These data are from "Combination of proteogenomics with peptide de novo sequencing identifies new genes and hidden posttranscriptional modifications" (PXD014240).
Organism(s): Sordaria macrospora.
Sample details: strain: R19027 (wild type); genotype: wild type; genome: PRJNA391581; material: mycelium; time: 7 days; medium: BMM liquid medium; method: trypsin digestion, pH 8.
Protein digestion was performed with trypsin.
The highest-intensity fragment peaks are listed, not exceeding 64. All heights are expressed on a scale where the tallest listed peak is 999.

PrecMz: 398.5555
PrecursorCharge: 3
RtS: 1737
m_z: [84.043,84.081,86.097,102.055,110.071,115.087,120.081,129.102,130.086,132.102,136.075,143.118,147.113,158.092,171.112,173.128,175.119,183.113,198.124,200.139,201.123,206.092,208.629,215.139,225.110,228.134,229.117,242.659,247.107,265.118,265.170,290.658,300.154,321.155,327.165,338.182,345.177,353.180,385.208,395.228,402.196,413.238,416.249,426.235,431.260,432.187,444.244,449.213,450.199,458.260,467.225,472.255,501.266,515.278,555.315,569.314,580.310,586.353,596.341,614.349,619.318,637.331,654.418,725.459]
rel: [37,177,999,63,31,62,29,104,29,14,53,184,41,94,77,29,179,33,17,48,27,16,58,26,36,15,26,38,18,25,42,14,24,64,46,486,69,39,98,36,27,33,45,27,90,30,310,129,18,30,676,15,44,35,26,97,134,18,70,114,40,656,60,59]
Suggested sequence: SKEVLGLEYR - confident
Chemical formula: C53H88N14O17
Mass error: -0.4 ppm
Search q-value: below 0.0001
Protein's organism: Sordaria macrospora
Observed mass: 1192.645 Da
Order not shown by the fragments: S1-E3
Fragment annotation:
Imm-E-H2O	84.043
Imm-K-NH3	84.081
Imm-L/I	86.097
Imm-E	102.055
Imm-Y	136.075
internal LG-CO	143.118
y(1)-NH3	158.092
internal LG	171.112
y(1)	175.119
b(2)-H2O	198.124
internal EV-CO	201.123
y(3)-H2O++	225.110
internal EV	229.117
y(4)++	290.658
internal GLE	300.154
y(2)-NH3	321.155
b(3)-H2O	327.165
y(2)	338.182
b(3)	345.177
internal LGLE	413.238
a(4)	416.249
b(4)-H2O	426.235
b(4)	444.244
y(3)-H2O	449.213
y(3)-NH3	450.199
y(3)	467.225
b(9)-H2O++	501.266
y(4)	580.310
a(6)	586.353
b(6)-H2O	596.341
b(6)	614.349
y(5)-H2O	619.318
y(5)	637.331